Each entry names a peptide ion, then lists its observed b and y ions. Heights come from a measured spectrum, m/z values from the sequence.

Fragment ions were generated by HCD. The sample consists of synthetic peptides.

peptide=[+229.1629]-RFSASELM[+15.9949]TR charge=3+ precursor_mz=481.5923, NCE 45
175.1190:100 = y1
454.2454:61 = b6++
193.6393:26 = b1++
276.1666:22 = y2
389.7241:21 = b5++
907.4835:20 = b6
310.6895:10 = b3++
267.1735:9 = b2++
510.7874:9 = b7++
386.2713:8 = b1
778.4409:7 = b5
346.2081:6 = b4++
620.3718:4 = b3
691.4089:4 = b4
752.3607:4 = y6
536.2861:3 = y4
423.2020:2 = y3
1020.5676:2 = b7
533.3397:1 = b2

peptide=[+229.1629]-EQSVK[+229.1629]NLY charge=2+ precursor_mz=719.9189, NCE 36
572.8400:100 = b6++
359.2128:51 = b1
574.3034:48 = b3
629.3820:46 = b7++
673.3718:44 = b4
515.8185:43 = b5++
766.4661:41 = y4
487.2714:37 = b2
1080.6251:30 = y7
952.5665:26 = y6
865.5345:14 = y5
182.0812:3 = y1
1144.6726:2 = b6

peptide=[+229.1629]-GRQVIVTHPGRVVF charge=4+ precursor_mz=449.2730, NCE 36
674.3984:100 = y6
492.3136:73 = b7++
441.7898:54 = b6++
337.7029:44 = y6++
392.2556:38 = b5++
577.3456:36 = y5
166.0863:22 = y1
335.7135:13 = b4++
560.8431:12 = b8++
477.6229:7 = b11+++
783.5038:7 = b5
983.6199:7 = b7
222.1500:6 = b2++
676.3959:6 = y12++
882.5723:6 = b6
286.1793:4 = b3++
374.2311:4 = b8+++
443.2928:4 = b2
364.2231:3 = y3
520.3242:3 = y4
811.4573:3 = y7
406.2323:2 = y7++
510.6457:2 = b12+++
670.4198:2 = b4
912.5050:2 = y8
265.1547:1 = y2
287.1917:1 = b1
425.5892:1 = b10+++
506.2903:1 = y9++
543.6685:1 = b13+++
637.8802:1 = b10++

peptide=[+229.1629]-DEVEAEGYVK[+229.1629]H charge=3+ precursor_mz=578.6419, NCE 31
156.0768:100 = y1
789.9244:56 = b10++
513.3347:32 = y2
416.7476:22 = y5++
573.3082:20 = b3
345.1971:18 = b1
702.3508:15 = b4
959.4519:15 = b7
516.7874:13 = y7++
773.3879:13 = b5
257.1710:12 = y2++
306.7052:12 = y3++
612.4031:11 = y3
695.3642:9 = y10++
902.4305:8 = b6
388.2368:6 = y4++
832.4879:6 = y5
474.2397:5 = b2
481.2689:5 = y6++

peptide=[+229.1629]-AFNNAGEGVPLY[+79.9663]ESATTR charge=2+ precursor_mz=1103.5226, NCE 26
1089.5526:100 = b9
1117.4926:86 = y9
933.4628:34 = b7
1273.5824:23 = y11
535.2834:20 = y5
747.3987:20 = b5
301.2073:19 = b1
175.1190:16 = y1
448.2757:15 = b2
676.3616:14 = b4
990.4843:12 = b8
562.3187:11 = b3
1459.6465:11 = y13
804.4202:10 = b6
377.2143:8 = y3
1216.5609:8 = y10
664.3260:7 = y6
276.1666:6 = y2
1530.6836:5 = y14
1644.7266:5 = y15
907.3557:4 = y7
1299.6895:4 = b11
1671.7617:4 = b13
1905.8379:4 = y17

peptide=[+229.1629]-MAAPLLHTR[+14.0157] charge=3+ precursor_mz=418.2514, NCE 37
503.2849:100 = b3
432.2478:47 = b2
427.2412:32 = y3
540.3253:25 = y4
361.2107:16 = b1
290.1823:15 = y2
189.1346:14 = y1
713.4218:13 = b5
214.1242:12 = y3++
653.4093:9 = y5
600.3377:7 = b4
750.4621:4 = y6
270.6663:1 = y4++
375.7347:1 = y6++
826.5058:1 = b6

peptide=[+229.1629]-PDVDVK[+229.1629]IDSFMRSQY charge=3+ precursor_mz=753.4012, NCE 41
442.2499:100 = b2
656.3453:84 = b4
918.4138:82 = y7
670.8950:65 = b8++
556.8394:32 = b6++
801.9292:32 = y11++
714.4109:20 = b9++
787.9451:17 = b10++
613.3815:14 = b7++
182.0812:13 = y1
541.3184:13 = b3
1033.4408:12 = y8
853.4654:10 = b11++
553.2729:8 = y4
908.9769:8 = y13++
1146.5248:8 = y9
104.0514:7 = immonium M
752.3950:7 = y10++
859.4427:5 = y12++
831.3818:4 = y6
310.1397:3 = y2

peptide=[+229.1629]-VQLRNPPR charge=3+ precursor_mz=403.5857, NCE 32
420.7663:100 = b5++
175.1190:88 = y1
369.2245:58 = y3
457.2972:56 = b2
483.2674:45 = y4
363.7448:43 = b4++
570.3813:21 = b3
329.2386:20 = b1
469.2927:16 = b6++
517.8190:16 = b7++
272.1717:14 = y2
440.7592:12 = y7++
185.1159:9 = y3++